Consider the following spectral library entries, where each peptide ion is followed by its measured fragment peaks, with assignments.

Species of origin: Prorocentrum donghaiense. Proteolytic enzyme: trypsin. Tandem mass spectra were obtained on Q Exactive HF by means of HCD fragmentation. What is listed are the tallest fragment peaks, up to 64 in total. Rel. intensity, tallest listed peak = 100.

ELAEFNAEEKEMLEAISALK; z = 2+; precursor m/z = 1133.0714
102.055,16 = a1+
120.081,14 = imm F
129.102,44 = y1-H2O+
130.086,25 = y1-NH3+
147.113,52 = y1+
185.128,9 = internal-LA
197.128,10
201.087,66 = internal-AE
215.139,47 = a2+
225.123,9 = b2-H2O+
242.185,8 = y2-H2O+
243.133,49 = b2+
254.149,9 = internal-AIS-H2O
260.196,47 = y2+
262.119,12 = internal-FN
268.164,17
272.160,10 = internal-AIS
277.117,7 = internal-EF
296.160,31 = b3-H2O+
314.170,49 = b3+
331.233,32 = y3+
333.155,9 = internal-FNA
348.154,15 = internal-AEF
373.148,7
415.218,8 = a4+
418.265,100 = y4+
425.202,23 = b4-H2O+
443.213,34 = b4+
462.196,14 = internal-AEFN
531.349,21 = y5+
533.237,8
572.270,8 = b5-H2O+
590.281,10 = b5+
591.240,7
602.386,37 = y6+
687.303,7 = b6-NH3+
702.345,8
704.323,8 = b6+
731.433,21 = y7+
757.351,18 = b7-H2O+
758.343,9
760.348,7
775.361,13 = b7+
831.381,7
832.375,7 = b14++
844.509,17 = y8+
912.457,9
960.426,6
975.551,23 = y9+
1012.505,7
1033.446,7 = b9+
1086.575,7 = y10-H2O+
1104.596,33 = y10+
1124.064,9 = precursor-H2O++
1232.694,24 = y11+
1272.563,7 = b11-H2O+
1273.569,7 = b11-H2O+ 13C
1290.591,9 = b11+
1361.729,24 = y12+
1421.624,12 = b12+
1490.785,21 = y13+
1561.812,19 = y14+
1675.854,18 = y15+
1822.915,10 = y16+
Confidence: 99%

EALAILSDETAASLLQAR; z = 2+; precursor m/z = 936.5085
102.056,8 = a1+
104.053,3
120.081,15
129.102,12
130.087,7
136.075,12
147.112,7
157.133,16 = internal-AL-CO
173.092,11 = a2+
175.119,27 = y1+
183.076,9 = b2-H2O+
185.128,29 = internal-AL
185.165,19
199.181,9
201.087,53 = b2+
201.123,9 = internal-LS
203.139,10
211.143,3
213.160,10
231.097,8 = internal-ET
243.134,9
246.156,19 = y2+
253.191,7
256.163,14 = internal-ALA
268.163,13
272.123,4
296.160,55 = b3-H2O+
298.212,15 = internal-LAI
304.366,5
314.170,88 = b3+
314.211,4
339.202,9
342.202,8
357.212,11 = a4+
367.196,37 = b4-H2O+
369.251,13 = internal-ALAI
374.214,25 = y3+
382.233,10
385.207,100 = b4+
427.255,11
452.286,7
453.269,17
454.226,3
470.295,16 = a5+
480.280,16 = b5-H2O+
487.298,18 = y4+
498.291,40 = b5+
600.380,10 = y5+
611.375,6 = b6+
687.416,30 = y6+
758.452,28 = y7+
829.493,27 = y8+
830.483,10
930.537,31 = y9+
1041.560,4 = y10-H2O+
1059.580,33 = y10+
1174.605,36 = y11+
1243.625,7 = y12-H2O+
1261.636,100 = y12+
1317.684,4
1356.721,7 = y13-H2O+
1374.719,95 = y13+
1487.802,21 = y14+
1558.831,11 = y15+
Confidence: 99%

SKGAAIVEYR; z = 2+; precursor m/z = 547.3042
101.071,5 = internal-GA-CO
104.053,1
110.071,4
115.087,3
120.081,5
129.066,1 = internal-GA
129.102,100
129.111,2
129.113,2 = imm R
130.086,4
132.076,1
136.075,4 = imm Y
141.102,1
143.117,2
145.097,1
147.112,5
157.097,2
158.092,2 = y1-NH3+
166.060,1
171.112,4
173.127,1
175.119,10 = y1+
181.097,1
185.092,3
185.164,8 = internal-IV-CO
198.123,6 = b2-H2O+
199.107,3 = b2-NH3+
200.102,2 = internal-GAA
213.159,1 = internal-IV
214.118,2
216.134,14 = b2+
219.513,2
255.145,2 = b3-H2O+
273.154,1 = b3+
285.155,5
304.377,3
313.185,1 = internal-GAAI
321.154,1 = y2-NH3+
328.196,1 = internal-KGAA
338.182,13 = y2+
415.227,1 = b5+
428.262,2
467.226,1 = y3+
528.310,1 = b6+
566.290,6 = y4+
679.377,7 = y5+
750.411,12 = y6+
754.375,3
791.396,1
821.448,7 = y7+
878.472,51 = y8+
882.426,1
Confidence: 99%

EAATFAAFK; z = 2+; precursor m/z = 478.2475
100.076,9
102.055,29 = a1+
114.291,7
120.081,100 = imm F
127.086,11
129.102,47 = y1-H2O+
130.086,33 = y1-NH3+
131.082,7
134.110,8
145.097,41
147.112,69 = y1+
155.081,94
173.092,97 = a2+
183.076,38 = b2-H2O+
191.117,7 = internal-FA-CO
201.087,13 = b2+
219.113,10 = internal-FA
220.237,9
221.128,31
226.118,11
276.169,8 = y2-H2O+
290.149,41 = internal-FAA
294.180,78 = y2+
304.396,7
320.160,8 = internal-ATF
337.150,32
355.159,10 = b4-H2O+
365.217,42 = y3+
391.198,12 = internal-AATF
434.787,8
436.254,60 = y4+
444.221,9
456.222,12
583.323,62 = y5+
684.369,13 = y6+
755.409,27 = y7+
Confidence: 99%

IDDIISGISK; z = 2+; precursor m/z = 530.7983
104.053,8
110.072,12
120.080,40
129.102,45 = y1-H2O+
129.739,6
130.087,12 = y1-NH3+
136.075,23
147.113,27 = y1+
157.133,8
170.613,6
175.119,13
183.113,36
201.123,96 = a2+
216.135,25 = y2-H2O+
229.117,56 = b2+
234.144,49 = y2+
240.134,9 = internal-ISG-H2O
258.144,10 = internal-ISG
279.134,7
304.375,26
320.113,6
344.145,100 = b3+
347.228,10 = y3+
404.250,27 = y4+
411.224,12
414.267,7
429.236,8 = internal-DIIS
491.280,63 = y5+
604.363,70 = y6+
696.822,6
717.449,31 = y7+
774.428,10
832.471,39 = y8+
841.365,6
862.573,6
921.891,6
929.498,7 = y9-H2O+
939.936,6
947.504,49 = y9+
Confidence: 99%

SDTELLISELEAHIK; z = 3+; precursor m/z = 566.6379
102.055,39 = imm E
104.053,18
110.072,21 = imm H
115.050,36
120.081,38
129.102,23 = y1-H2O+
130.050,8
130.086,12 = y1-NH3+
131.082,18
132.103,6
147.112,28 = y1+
157.060,100
157.074,6
159.077,5
159.091,6
171.076,4
175.071,50 = a2+
183.113,5
189.087,13
199.070,5
199.180,49
201.088,5
201.124,14
203.066,54 = b2+
203.101,29
209.103,7
213.086,7
215.138,17
217.082,24
227.175,35
231.097,73
243.133,34
251.150,14
260.196,21 = y2+
286.103,18 = b3-H2O+
304.112,5 = b3+
304.365,7
312.155,5 = internal-ISE-H2O
326.172,5 = internal-TEL-H2O
328.115,7 = internal-DTE-H2O
330.165,5 = internal-ISE
338.145,8 = internal-EAH
344.180,50 = internal-TEL
346.125,5 = internal-DTE
397.255,21 = y3+
415.145,7 = b4-H2O+
433.156,7 = b4+
451.227,8 = internal-LEAH
457.266,13 = internal-TELL
459.214,6
468.292,29 = y4+
528.229,8 = b5-H2O+
546.240,13 = b5+
597.333,20 = y5+
641.311,20 = b6-H2O+
667.299,16
710.419,29 = y6+
780.392,26
839.454,16 = y7+
893.458,6
926.492,78 = y8+
954.804,4
1039.579,26 = y9+
1152.659,14 = y10+
Confidence: 99%